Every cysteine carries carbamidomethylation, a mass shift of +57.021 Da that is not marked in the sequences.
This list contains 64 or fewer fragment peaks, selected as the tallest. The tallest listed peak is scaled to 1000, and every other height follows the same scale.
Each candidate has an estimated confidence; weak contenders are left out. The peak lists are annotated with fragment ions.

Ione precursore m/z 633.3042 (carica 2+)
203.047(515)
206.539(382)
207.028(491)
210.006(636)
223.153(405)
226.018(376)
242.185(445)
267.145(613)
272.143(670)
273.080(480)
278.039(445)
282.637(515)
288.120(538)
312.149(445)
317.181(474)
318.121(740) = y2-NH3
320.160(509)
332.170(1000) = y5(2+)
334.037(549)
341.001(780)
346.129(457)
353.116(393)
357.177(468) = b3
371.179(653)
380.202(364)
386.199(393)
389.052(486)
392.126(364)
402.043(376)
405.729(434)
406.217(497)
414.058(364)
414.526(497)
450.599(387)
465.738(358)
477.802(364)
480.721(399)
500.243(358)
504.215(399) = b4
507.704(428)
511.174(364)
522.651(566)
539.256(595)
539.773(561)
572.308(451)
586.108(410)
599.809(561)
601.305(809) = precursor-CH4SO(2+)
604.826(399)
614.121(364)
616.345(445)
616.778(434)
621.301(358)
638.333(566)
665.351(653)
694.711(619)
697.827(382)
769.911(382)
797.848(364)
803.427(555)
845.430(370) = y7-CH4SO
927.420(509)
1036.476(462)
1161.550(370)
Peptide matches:
* DLQM(ox)VNITCR (confidence 0.90)
Intensity explained: 12%
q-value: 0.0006
From protein: Prohibitin-2 (PHB2, P50085)
Protein positions: 115-124
Measured neutral mass: 1264.594 Da
Residues whose order the peaks leave open: D1-Q3, N6-R10

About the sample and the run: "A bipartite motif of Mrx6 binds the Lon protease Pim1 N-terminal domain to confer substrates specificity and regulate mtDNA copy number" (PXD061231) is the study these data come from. The sample under study is from Saccharomyces cerevisiae. The sample: material: mitochondria. The digest was prepared with trypsin. Note that the instrument was impact II. Peaks come from MaxQuant's processed lists, in which most multiply charged fragments are given as 1+.